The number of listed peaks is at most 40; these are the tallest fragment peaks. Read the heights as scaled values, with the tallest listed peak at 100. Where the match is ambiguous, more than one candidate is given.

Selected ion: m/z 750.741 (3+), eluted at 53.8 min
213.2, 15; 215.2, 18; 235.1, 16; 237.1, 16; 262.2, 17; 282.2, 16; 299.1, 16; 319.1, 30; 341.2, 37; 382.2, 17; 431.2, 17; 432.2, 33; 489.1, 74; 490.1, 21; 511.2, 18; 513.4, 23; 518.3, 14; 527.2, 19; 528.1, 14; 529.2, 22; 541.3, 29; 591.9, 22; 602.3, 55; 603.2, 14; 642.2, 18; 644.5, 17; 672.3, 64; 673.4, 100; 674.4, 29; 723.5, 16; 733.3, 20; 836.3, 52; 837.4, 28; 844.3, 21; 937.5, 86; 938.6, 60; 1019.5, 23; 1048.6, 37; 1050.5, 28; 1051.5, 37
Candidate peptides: {"KIVSLMPSNTEITYALGLGDK": 0.99}
Modifications: none; Monoisotopic mass: 2249.1977 Da; Protein's organism: Bacillus subtilis
Labelled peaks:
y2 or b5-H2O²⁺	262.2
y3	319.1
b3	341.2
y4	432.2
y5	489.1
y5 iso1	490.1
b10-H2O²⁺	527.2
b5	541.3
b11-H2O²⁺	591.9
y6	602.3
y6 iso1	603.2
b6	672.3
y7	673.4
y7 iso1	674.4
y8	836.3
y8 iso1	837.4
y9	937.5
y9 iso1	938.6
y10	1050.5

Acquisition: Taxon: Bacillus subtilis subsp. subtilis NCIB 3610 = ATCC 6051 = DSM 10. Recorded for this sample: strain: NCIB 3610; material: pellicle biofilm cells; time: 28 h. For digestion, trypsin was used. How were the ions fragmented? By HCD. Fragment masses are of low resolution, good to about 0.5 m/z.